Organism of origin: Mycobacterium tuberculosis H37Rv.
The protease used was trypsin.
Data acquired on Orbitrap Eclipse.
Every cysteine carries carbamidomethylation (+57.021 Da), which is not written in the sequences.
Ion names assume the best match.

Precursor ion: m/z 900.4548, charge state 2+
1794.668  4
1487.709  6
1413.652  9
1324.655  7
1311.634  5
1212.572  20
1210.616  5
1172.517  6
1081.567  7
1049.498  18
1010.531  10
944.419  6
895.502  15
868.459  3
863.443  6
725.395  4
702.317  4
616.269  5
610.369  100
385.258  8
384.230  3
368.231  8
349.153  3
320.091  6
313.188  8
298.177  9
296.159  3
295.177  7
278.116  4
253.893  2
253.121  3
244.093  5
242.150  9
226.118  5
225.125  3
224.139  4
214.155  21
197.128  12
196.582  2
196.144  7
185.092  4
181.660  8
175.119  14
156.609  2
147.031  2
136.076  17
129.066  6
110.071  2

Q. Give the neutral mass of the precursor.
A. Applying (m/z − 1.00728) × 2 yields 1798.895 Da.

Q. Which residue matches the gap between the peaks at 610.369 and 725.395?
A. The separation is 115.026, consistent with aspartate (D) at residue mass 115.027.

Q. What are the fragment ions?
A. y1 = 175.12; y3 = 385.26; y5 = 610.37; y6 = 725.40; y8 = 895.50; y9 = 1010.53; y10 = 1081.57; y11 = 1210.62; y12 = 1324.66; y13 = 1487.71; b2 = 242.15; b3 = 313.19; y3-NH3 = 368.23; b2-H2O = 224.14; b2-NH3 = 225.13; b3-H2O = 295.18; b3-NH3 = 296.16; b6-NH3 = 702.32; b9-H2O = 944.42; b11-H2O = 1172.52; a2 = 214.16; int. PQ = 226.12; int. NE = 244.09; int. YN = 278.12; int. AYN = 349.15; Y immonium = 136.08

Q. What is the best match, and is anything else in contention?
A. QIAYNEAN(deam)GIDPQPLR (99%)

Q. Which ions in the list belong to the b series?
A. b2 and b3.

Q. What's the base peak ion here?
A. The identity of the m/z 610.369 peak is y5: the last 5 residues (PQPLR), charge 1+.

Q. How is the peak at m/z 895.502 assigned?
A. It is y8 at m/z 895.502: the last 8 residues (GIDPQPLR), charge 1+.